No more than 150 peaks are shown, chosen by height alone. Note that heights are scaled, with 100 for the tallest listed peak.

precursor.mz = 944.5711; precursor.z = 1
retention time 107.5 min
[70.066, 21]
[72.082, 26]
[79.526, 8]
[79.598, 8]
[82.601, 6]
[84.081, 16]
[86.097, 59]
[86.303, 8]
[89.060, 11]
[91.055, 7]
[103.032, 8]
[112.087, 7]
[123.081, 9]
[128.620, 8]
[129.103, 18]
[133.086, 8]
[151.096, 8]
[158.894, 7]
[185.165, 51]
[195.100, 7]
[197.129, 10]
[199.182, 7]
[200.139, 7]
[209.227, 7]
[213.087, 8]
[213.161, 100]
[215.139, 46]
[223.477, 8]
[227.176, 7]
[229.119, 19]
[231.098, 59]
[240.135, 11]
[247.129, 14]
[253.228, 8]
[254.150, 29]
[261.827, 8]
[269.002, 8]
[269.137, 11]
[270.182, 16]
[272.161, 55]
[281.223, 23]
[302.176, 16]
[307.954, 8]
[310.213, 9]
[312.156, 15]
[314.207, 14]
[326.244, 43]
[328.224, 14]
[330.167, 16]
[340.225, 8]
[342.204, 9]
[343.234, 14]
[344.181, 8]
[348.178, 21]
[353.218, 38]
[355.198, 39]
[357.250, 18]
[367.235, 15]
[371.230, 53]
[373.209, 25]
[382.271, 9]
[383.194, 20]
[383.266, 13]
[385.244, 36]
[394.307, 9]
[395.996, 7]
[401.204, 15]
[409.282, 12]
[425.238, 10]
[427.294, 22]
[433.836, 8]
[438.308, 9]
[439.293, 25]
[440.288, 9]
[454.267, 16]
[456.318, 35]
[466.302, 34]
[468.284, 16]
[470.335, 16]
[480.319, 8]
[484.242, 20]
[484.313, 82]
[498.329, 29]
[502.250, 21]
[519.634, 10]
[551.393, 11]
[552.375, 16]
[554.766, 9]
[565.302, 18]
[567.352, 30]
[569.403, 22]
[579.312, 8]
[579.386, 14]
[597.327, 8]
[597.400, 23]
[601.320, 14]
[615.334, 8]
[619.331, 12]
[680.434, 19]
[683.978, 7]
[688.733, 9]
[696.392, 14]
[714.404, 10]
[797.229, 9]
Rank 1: VLLTGLTEV (0.99)
Modifications: none | Formula: C43H77N9O14 | Theoretical neutral mass: 943.5590 Da | Error: +5.1 ppm | Explained intensity: 44% | Bonds covered: 6 of 8 | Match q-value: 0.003 | Source protein: Sodium bicarbonate cotransporter 3 (SLC4A7, Q9Y6M7) | Protein's organism: Homo sapiens | Observed mass: 943.564 Da | Residues whose order the peaks leave open: V1-L2, E8-V9
Peaks accounted for: 72.08 is imm(V); 86.10 is imm(L/I); 185.17 is a2; 213.16 is b2; 229.12 is y2-H2O; 247.13 is y2; 254.15 is int. LTG-H2O; 272.16 is int. LTG; 310.21 is int. LLT-H2O; 326.24 is b3; 328.22 is int. LLT; 330.17 is y3-H2O; 344.18 is int. LTE; 348.18 is y3; 373.21 is int. TGLT; 385.24 is int. LLTG; 401.20 is int. GLTE; 409.28 is b4-H2O; 427.29 is b4; 456.32 is a5; 466.30 is b5-H2O; 484.31 is b5; 569.40 is a6; 579.39 is b6-H2O; 597.40 is b6; 601.32 is y6-H2O; 619.33 is y6; 680.43 is b7-H2O; 714.40 is y7-H2O

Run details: The sample was taken from Homo sapiens. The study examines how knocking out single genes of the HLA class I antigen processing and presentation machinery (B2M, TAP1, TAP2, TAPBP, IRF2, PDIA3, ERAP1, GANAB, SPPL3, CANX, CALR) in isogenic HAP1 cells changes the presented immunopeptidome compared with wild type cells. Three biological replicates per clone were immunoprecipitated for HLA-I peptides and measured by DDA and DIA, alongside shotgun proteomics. Conditions of this sample: strain: HAP1; material: cultured cells; extract: HLA class I immunopeptides (W6/32 immunoprecipitation). Take into account that no protease digestion was applied to these peptides. Fragmentation: HCD; instrument: Q Exactive HF.